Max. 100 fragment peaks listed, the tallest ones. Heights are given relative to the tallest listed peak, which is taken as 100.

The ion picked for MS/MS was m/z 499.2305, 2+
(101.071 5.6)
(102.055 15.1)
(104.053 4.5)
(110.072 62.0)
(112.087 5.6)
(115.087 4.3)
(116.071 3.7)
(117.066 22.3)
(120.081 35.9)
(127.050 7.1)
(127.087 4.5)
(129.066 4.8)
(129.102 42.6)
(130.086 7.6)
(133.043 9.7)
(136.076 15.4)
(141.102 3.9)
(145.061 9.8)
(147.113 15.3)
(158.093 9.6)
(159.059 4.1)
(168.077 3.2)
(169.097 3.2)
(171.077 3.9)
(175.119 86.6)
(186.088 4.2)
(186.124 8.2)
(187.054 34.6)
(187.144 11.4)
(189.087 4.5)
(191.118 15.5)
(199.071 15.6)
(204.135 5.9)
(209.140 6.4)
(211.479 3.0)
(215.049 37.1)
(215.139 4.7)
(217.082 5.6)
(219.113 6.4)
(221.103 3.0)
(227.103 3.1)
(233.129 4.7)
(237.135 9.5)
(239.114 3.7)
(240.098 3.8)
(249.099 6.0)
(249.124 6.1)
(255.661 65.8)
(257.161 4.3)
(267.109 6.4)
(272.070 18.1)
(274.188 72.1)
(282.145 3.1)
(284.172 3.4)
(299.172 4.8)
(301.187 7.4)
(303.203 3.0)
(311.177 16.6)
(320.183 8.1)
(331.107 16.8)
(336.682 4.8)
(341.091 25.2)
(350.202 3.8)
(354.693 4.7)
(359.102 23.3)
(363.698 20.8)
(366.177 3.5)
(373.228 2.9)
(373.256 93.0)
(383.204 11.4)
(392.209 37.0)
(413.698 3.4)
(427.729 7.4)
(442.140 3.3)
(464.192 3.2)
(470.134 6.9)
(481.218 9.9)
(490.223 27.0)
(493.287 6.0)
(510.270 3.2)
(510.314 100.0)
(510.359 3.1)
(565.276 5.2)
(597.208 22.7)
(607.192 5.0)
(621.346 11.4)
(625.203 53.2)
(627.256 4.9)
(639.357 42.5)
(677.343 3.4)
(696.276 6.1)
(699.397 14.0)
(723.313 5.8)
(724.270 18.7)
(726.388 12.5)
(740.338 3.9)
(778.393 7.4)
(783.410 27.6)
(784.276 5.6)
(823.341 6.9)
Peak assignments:
175.119,y1
274.188,y2
373.256,y3
510.314,y4
255.661,y4++
639.357,y5
320.183,y5++
726.388,y6
363.698,y6++
783.410,y7
392.209,y7++
427.729,y8++
215.049,b2
272.070,b3
359.102,b4
625.203,b6
724.270,b7
823.341,b8
158.093,y1-NH3
257.161,y2-NH3
493.287,y4-NH3
621.346,y5-H2O
311.177,y5-H2O++
354.693,y6-H2O++
383.204,y7-H2O++
341.091,b4-H2O
470.134,b5-H2O
607.192,b6-H2O
187.054,a2
331.107,a4
597.208,a6
696.276,a7
490.223,precursor-H2O++
101.071,int AG-CO
117.066,int GS-CO
127.050,int GS-H2O
129.066,int AG
145.061,int GS
189.087,int SE-CO
199.071,int SE-H2O
209.140,int HV-CO
217.082,int SE
237.135,int HV
239.114,int EH-CO
249.099,int EH-H2O
267.109,int EH
366.177,int EHV
102.055,Imm-E
110.072,Imm-H
112.087,Imm-R-NH3
Peptide call: C(+39.99)AGSEHVVR (90%)
Modified residues: cyclised carbamidomethylation on C1
Monoisotopic mass: 996.4447 Da
Bond coverage: 8 of 8
Protein: Spectrin alpha chain, non-erythrocytic 1-like (LOC116308157, A0A6P8J9G7)
Location: 1568-1576
Residues the ladder does not order: none

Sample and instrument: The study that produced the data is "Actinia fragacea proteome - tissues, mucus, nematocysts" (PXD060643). The sample was obtained from Actinia fragacea. The sample: extract: SDT buffer protein extract, trypsin digest. Digest: trypsin. Run on Q Exactive HF, fragmented with HCD.